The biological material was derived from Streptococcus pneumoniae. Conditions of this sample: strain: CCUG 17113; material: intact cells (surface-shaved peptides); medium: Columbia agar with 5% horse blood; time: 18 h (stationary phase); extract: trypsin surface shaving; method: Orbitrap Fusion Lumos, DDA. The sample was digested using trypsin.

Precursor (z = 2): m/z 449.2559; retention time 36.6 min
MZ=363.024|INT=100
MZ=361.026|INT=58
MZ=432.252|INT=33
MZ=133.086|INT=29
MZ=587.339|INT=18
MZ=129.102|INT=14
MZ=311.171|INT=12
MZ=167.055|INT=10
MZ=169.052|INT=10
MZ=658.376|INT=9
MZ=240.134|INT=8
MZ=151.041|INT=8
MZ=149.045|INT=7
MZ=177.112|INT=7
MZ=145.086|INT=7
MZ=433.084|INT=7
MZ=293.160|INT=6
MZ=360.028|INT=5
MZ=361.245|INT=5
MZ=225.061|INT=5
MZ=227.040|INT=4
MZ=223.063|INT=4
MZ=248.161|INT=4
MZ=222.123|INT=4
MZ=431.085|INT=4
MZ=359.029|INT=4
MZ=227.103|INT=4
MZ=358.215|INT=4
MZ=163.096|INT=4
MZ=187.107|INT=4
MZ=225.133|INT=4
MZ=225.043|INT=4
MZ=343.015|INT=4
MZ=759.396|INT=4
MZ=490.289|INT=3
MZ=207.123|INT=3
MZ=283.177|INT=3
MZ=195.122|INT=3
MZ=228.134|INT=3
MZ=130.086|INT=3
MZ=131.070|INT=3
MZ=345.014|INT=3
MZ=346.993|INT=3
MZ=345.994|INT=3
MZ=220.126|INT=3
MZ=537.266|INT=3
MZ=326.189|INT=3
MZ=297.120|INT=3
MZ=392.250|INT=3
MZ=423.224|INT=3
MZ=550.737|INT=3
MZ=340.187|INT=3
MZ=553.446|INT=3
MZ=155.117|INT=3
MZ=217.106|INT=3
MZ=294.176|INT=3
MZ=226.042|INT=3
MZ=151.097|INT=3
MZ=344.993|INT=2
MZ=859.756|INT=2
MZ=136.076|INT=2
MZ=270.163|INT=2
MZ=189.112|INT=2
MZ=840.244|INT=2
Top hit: (-17.03)-QKAPELTK (0.99)
Chemical formula: C40H68N10O13
Calculated mass: 896.4967 Da
Precursor error: +0.6 ppm
Matched intensity: 19%
Backbone bonds with an ion: 5 of 7
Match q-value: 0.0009
Measured neutral mass: 896.497 Da
Peaks accounted for:
129.102 y1-H2O
130.086 y1-NH3
222.123 b2-H2O
240.134 b2
248.161 y2
283.177 a3
293.160 b3-H2O
294.176 y5(2+)
311.171 b3
361.245 y3
490.289 y4
537.266 b5
587.339 y5
658.376 y6